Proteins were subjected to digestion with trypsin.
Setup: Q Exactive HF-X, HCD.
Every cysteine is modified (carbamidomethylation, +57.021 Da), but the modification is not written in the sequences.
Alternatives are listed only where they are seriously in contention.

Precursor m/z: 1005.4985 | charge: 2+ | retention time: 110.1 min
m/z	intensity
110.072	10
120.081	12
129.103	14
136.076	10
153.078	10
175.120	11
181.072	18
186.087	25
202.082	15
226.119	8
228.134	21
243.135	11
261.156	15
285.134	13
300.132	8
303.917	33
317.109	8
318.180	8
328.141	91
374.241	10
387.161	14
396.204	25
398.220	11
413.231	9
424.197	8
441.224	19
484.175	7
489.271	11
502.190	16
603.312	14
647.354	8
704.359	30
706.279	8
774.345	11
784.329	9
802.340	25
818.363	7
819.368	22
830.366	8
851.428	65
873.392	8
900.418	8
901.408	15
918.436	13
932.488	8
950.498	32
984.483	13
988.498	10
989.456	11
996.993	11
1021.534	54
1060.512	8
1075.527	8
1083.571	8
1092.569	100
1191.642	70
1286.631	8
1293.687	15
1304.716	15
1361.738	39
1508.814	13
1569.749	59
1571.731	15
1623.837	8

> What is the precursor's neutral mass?
2008.982 Da, which is the difference m/z − 1.00728 multiplied by 2.

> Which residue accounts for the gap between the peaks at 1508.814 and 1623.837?
It works out to 115.023, which fits aspartate (D) (residue mass 115.027).

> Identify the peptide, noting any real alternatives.
ANNSDFGLVAAVFTNDINK
Posterior probability: 99%
Alternatives: none close

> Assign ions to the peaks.
imm F (120.081) | y1-H2O (129.103) | b2 (186.087) | NS internal (202.082) | IN internal (228.134) | y2 (261.156) | b3 (300.132) | NSD internal (317.109) | FGL internal (318.180) | y3 (374.241) | b4 (387.161) | b5-H2O (484.175) | y4 (489.271) | b5 (502.190) | y5 (603.312) | y6 (704.359) | b7 (706.279) | b8-NH3 (802.340) | b8 (819.368) | y7 (851.428) | b9-H2O (900.418) | b9-NH3 (901.408) | b9 (918.436) | y8-H2O (932.488) | y8 (950.498) | p-NH3 2+ (996.993) | y9 (1021.534) | b11 (1060.512) | y10 (1092.569) | y11 (1191.642) | y12 (1304.716) | y13 (1361.738) | y14 (1508.814) | y15 (1623.837)

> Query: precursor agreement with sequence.
A theoretical m/z of 1005.5000 puts the error at -1.5 ppm.

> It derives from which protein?
Retinal dehydrogenase 2 (Aldh1a2, Q62148), residues 438 to 456.

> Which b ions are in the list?
b2, b3, b4, b5, b7, b8, b9 and b11.

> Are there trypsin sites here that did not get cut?
No, none.